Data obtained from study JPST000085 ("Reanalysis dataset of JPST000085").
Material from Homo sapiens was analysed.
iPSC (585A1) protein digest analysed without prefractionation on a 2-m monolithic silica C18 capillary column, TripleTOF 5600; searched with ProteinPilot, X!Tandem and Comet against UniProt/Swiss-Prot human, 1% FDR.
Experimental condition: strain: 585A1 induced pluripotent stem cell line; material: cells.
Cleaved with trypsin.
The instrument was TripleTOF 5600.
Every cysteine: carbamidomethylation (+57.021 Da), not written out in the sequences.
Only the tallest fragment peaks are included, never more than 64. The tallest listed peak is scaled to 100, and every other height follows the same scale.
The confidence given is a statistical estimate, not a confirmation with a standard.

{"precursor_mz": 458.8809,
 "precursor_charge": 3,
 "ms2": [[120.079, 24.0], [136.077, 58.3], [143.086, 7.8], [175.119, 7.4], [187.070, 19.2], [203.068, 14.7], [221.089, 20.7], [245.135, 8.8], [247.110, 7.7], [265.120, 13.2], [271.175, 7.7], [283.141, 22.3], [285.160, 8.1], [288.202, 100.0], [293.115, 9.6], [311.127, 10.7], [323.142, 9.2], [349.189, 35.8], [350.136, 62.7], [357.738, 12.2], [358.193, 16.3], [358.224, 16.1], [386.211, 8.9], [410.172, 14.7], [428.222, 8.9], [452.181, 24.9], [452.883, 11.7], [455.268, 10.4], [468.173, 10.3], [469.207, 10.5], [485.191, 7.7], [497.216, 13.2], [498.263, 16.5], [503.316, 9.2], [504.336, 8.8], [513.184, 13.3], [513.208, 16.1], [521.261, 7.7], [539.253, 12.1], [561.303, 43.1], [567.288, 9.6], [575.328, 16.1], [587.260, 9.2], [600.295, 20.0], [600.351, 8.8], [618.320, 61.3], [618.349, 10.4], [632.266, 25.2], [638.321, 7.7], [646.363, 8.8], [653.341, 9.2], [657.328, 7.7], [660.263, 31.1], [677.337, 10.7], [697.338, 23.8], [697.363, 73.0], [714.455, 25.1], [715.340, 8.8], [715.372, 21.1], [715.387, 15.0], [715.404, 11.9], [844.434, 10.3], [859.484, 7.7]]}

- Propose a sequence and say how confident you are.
  YGEYFPGTGDLR (prob. 99%)

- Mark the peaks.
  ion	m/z
y1 +R	175.119
y2 +L	288.202
y5 +TGD	561.303
y6 +G	618.320
y7 +P	715.372
y7++	358.193
b2 +YG	221.089
b3 +E	350.136
b4 +Y	513.208
b5 +F	660.263
y2-NH3	271.175
y7-H2O	697.363
y7-H2O++	349.189
y8-H2O	844.434
precursor-H2O+++	452.883
internal GE	187.070
internal EY-CO	265.120
internal EY	293.115
imm. F	120.079
imm. Y	136.077

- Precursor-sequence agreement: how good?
  Calculated m/z 458.8823 implies an error of -3.1 ppm.